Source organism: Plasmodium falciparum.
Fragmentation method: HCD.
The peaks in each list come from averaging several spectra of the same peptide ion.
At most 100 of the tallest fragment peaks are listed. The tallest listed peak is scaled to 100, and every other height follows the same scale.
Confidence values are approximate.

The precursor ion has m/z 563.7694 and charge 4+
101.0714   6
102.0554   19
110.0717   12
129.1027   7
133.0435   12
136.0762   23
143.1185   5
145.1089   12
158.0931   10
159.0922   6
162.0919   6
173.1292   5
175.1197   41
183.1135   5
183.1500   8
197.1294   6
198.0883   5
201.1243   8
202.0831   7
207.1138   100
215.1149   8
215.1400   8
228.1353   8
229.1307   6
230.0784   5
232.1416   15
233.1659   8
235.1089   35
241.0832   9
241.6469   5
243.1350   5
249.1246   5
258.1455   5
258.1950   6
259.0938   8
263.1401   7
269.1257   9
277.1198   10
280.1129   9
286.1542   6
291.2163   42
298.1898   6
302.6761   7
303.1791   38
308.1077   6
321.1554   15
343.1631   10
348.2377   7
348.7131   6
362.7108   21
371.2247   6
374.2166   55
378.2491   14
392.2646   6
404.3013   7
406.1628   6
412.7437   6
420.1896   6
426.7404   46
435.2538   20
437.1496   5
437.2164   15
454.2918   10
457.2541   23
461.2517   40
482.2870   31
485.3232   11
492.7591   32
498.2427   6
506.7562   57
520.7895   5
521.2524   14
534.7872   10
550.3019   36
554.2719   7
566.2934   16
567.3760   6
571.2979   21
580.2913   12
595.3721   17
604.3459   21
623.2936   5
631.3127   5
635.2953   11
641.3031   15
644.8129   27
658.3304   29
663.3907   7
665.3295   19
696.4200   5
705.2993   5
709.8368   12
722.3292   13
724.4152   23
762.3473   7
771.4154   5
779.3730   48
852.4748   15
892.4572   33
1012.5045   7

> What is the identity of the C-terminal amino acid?
Arginine [R].

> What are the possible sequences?
(+144.10)-ISHLEQC(+57.02)FEELSNM(+15.99)AAGR - very high

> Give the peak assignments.
175.12 y1, 232.14 y2, 303.18 y3, 374.22 y4, 521.25 y5, 635.30 y6, 722.33 y7, 258.20 b1, 482.29 b3, 241.65 b3 2+, 595.37 b4, 298.19 b4 2+, 724.42 b5, 362.71 b5 2+, 852.47 b6, 426.74 b6 2+, 1012.50 b7, 506.76 b7 2+, 580.29 b8 2+, 644.81 b9 2+, 158.09 y1-NH3, 215.11 y2-NH3, 286.15 y3-NH3, 457.25 y5-CH4SO, 571.30 y6-CH4SO, 658.33 y7-CH4SO, 705.30 y7-NH3, 771.42 y8-CH4SO, 498.24 b7-NH3 2+, 454.29 a3, 567.38 a4, 696.42 a5, 406.16 internal FEE, 437.15 internal C(+57.02)FE, 101.07 immonium Q, 102.06 immonium E, 110.07 immonium H, 133.04 immonium C(cam), 145.11 tag ion

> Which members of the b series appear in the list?
b1, b3, b4, b5, b6, b7, b8 and b9.

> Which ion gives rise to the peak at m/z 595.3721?
For m/z 595.3721, the assignment is b4: the first 4 residues (ISHL), charge 1+.

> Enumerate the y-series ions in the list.
y1, y2, y3, y4, y5, y6 and y7.